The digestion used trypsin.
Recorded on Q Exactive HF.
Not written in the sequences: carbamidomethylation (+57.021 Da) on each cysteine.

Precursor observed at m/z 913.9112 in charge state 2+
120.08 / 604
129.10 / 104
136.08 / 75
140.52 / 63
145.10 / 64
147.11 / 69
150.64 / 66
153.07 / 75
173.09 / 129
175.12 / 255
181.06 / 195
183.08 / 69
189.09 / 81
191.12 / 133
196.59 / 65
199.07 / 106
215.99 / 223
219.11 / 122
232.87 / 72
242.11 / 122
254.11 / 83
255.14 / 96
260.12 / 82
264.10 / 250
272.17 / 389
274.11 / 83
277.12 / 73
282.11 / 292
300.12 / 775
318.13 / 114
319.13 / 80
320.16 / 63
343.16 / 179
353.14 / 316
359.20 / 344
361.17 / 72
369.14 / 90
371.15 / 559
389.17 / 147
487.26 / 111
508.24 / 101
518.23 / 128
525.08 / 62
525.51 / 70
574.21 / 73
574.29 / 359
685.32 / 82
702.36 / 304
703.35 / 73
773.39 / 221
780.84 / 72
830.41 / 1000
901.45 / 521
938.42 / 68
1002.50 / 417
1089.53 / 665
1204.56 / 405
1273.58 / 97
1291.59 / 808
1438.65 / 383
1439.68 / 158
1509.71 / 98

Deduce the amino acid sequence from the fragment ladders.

Converting the precursor at m/z 913.9112 (2+) to neutral mass gives 1825.808 Da.

y series, read from the C-terminus, beginning at water plus a proton (19.018):
y1 175.12: +156.10 = R
y2 272.17: +97.05 = P
y3 359.20: +87.03 = S
y4 487.26: +128.06 = Q
y5 574.29: +87.03 = S
y6 702.36: +128.07 = Q
y7 773.39: +71.03 = A
y8 830.41: +57.02 = G
y9 901.45: +71.04 = A
y10 1002.50: +101.05 = T
y11 1089.53: +87.03 = S
y12 1204.56: +115.03 = D
y13 1291.59: +87.03 = S
y14 1438.65: +147.06 = F
Step from the final y ion to the whole peptide (MH+): 388.17 = a stretch of undetermined residues

b fragments, read from the N-terminus, starting with one proton (1.007):
b(n) 318.13: +317.12 = a gap that could be M + W
b(n) 389.17: +71.04 = A

Result: <gap 317.12>AFSDSTAGAQSQSPR, incomplete where a mass is shown.

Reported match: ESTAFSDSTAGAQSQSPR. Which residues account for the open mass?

The gap of 317.12 is EST, calculated 317.122.
Calculated mass 1825.808 Da; observed 1825.808 Da.

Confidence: confident
Fragment ions: 120.08 = imm. F | 145.10 = internal-TA-CO | 173.09 = internal-TA | 175.12 = y1 | 189.09 = a2 | 191.12 = internal-AF-CO | 199.07 = b2-H2O | 219.11 = internal-AF | 242.11 = internal-STA-H2O | 255.14 = y2-NH3 | 260.12 = internal-STA | 272.17 = y2 | 300.12 = b3-H2O | 318.13 = b3 | 320.16 = internal-TAF | 359.20 = y3 | 361.17 = a4 | 371.15 = b4-H2O | 389.17 = b4 | 487.26 = y4 | 518.23 = b5-H2O | 574.29 = y5 | 685.32 = y6-NH3 | 702.36 = y6 | 773.39 = y7 | 830.41 = y8 | 901.45 = y9 | 1002.50 = y10 | 1089.53 = y11 | 1204.56 = y12 | 1273.58 = y13-H2O | 1291.59 = y13 | 1438.65 = y14 | 1509.71 = y15